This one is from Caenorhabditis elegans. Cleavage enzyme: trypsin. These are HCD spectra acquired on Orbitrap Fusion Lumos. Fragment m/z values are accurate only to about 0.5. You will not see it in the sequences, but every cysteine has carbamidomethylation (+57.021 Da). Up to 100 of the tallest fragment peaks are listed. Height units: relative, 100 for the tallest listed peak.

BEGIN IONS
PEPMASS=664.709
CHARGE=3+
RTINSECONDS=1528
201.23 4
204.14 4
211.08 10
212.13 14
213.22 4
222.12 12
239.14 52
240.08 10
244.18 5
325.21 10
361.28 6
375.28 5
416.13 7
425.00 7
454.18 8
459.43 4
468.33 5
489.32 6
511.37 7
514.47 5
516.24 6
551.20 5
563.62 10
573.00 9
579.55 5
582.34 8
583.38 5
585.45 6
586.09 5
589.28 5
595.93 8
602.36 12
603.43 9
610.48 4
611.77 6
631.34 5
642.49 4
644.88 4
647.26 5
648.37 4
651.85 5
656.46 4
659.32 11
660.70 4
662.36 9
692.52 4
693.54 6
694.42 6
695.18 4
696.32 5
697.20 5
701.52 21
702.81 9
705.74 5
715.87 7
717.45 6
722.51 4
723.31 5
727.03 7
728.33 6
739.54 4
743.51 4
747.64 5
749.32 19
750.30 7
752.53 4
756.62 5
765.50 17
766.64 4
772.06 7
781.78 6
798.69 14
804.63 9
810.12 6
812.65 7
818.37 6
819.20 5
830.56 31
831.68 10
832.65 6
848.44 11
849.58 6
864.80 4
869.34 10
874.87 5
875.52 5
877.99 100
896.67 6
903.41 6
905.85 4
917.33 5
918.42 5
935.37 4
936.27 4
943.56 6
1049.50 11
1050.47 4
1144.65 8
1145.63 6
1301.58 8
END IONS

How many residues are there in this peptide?
It contains 18 residues.

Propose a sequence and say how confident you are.
1. THPNIEGVSNLEVIKTLK | 0.99

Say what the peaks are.
a2 211.08, b2-NH3 222.12, b2 239.14, y3 361.28, b9 2+ 468.33, y4 489.32, y10 2+ or b11-H2O 2+ 573.00, y5 602.36, y6 701.52, b7 749.32, b7 iso1 750.30, b14 2+ 752.53, y14 2+ 772.06, y7 830.56, y7 iso1 831.68, b8 848.44, b8 iso1 849.58, y16 2+ 877.99, y8 943.56, b10 1049.50, b10 iso1 1050.47, y10 1144.65, y10 iso1 1145.63

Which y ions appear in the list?
y3, y4, y5, y6, y7, y8, y10, y14 and y16.

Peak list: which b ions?
b2, b7, b8, b9, b10 and b14.